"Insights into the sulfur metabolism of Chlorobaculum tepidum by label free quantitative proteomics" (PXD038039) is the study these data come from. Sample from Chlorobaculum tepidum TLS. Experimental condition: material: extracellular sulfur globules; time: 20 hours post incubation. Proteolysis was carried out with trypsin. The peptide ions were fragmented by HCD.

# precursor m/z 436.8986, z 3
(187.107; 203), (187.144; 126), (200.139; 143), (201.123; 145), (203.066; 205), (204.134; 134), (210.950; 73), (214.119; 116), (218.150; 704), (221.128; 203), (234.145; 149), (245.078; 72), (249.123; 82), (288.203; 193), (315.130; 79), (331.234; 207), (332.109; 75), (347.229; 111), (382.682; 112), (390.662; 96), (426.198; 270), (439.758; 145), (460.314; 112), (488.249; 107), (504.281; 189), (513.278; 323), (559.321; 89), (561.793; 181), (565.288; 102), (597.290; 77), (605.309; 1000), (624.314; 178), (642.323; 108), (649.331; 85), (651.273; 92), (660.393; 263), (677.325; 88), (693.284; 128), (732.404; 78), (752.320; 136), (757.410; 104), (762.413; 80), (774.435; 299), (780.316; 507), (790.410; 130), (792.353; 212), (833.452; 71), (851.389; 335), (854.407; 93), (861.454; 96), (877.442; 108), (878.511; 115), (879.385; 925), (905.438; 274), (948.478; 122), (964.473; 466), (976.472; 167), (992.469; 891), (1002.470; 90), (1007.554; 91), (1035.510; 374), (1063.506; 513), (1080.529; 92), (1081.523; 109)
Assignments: 187.107 = b2, 200.139 = y2-H2O, 201.123 = y2-NH3, 218.150 = y2, 331.234 = y3, 332.109 = internal-SDE, 439.758 = y7²⁺, 504.281 = y8²⁺, 561.793 = y9²⁺, 605.309 = y10²⁺, 851.389 = a7, 878.511 = y7, 879.385 = b7, 1007.554 = y8
Call: VSDEYREVLAK
Confidence in the match: 0.99
Precursor mass error: +1.4 ppm
Backbone bonds with an ion: 7 of 10
Protein: RNA polymerase sigma-54 factor (rpoN, Q8KD61)
Residues: 305-315
Protein's organism: Chlorobaculum tepidum
Measured neutral mass: 1307.674 Da